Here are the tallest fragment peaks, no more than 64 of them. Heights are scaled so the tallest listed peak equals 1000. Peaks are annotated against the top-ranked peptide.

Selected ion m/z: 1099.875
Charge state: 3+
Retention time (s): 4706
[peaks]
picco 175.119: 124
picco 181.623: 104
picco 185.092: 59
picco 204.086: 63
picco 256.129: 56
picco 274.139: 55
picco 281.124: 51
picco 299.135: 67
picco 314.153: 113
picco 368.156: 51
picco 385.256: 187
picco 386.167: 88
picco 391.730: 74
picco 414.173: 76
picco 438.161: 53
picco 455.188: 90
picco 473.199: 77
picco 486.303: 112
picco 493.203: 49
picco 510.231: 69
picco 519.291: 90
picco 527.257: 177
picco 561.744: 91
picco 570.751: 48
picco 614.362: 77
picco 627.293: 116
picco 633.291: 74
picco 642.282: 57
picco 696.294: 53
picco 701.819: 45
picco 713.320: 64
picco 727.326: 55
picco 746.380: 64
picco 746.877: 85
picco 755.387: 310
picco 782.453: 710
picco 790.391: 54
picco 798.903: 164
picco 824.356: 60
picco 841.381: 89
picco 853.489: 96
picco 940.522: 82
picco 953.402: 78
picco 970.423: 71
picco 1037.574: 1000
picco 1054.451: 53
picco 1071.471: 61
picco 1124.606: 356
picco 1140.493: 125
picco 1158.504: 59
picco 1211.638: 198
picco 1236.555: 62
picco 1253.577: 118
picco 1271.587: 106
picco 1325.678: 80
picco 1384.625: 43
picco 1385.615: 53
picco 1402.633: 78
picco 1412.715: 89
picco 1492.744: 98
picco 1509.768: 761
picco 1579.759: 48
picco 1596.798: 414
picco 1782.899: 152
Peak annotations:
175.12  y1 +R
385.26  y3 +PI
486.30  y4 +T
614.36  y6 +GA
782.45  y8 +PA
391.73  y8 2+
853.49  y9 +A
940.52  y10 +S
1037.57  y11 +P
519.29  y11 2+
1124.61  y12 +S
1211.64  y13 +S
1325.68  y14 +N
1412.72  y15 +S
1509.77  y16 +P
755.39  y16 2+
1596.80  y17 +S
798.90  y17 2+
1782.90  y19 +SV
414.17  b4
527.26  b5 +I
642.28  b6 +D
713.32  b7 +A
841.38  b8 +Q
970.42  b9 +E
1071.47  b10 +T
1158.50  b11 +S
1271.59  b12 +I
1402.63  b13 +M
1492.74  y16-NH3
746.38  y16-H2O 2+
746.88  y16-NH3 2+
1579.76  y17-NH3
790.39  y17-NH3 2+
510.23  b5-NH3
696.29  b7-NH3
824.36  b8-NH3
953.40  b9-NH3
1054.45  b10-NH3
1140.49  b11-H2O
1253.58  b12-H2O
1384.63  b13-H2O
185.09  internal SP
256.13  internal PSA
274.14  internal SVS
281.12  internal PSN-H2O
299.14  internal PSN
386.17  internal SPSN
473.20  internal PSNSS
Match: ANNNIDAQETSIMISVSPSNSSPSAPAGATPIR [high, 99%]
Modifications: none
Chemical formula: C136H225N41O52S
Matched intensity: 87%
Backbone bonds with an ion: 25 of 32
Neutral mass: 3296.603 Da

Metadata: Organism of origin: Cricetulus griseus. Sample conditions: strain: CHO-K1GS (non-antibody producing); material: cell pellet; medium: CD FortiCHO with 4 mM L-glutamine; treatment: cycloheximide before harvest; dose: 100 µg/ml for 5 min; time: 96 h (exponential phase). Protein digestion was performed with trypsin. MS instrument: Orbitrap Eclipse | fragmentation: HCD.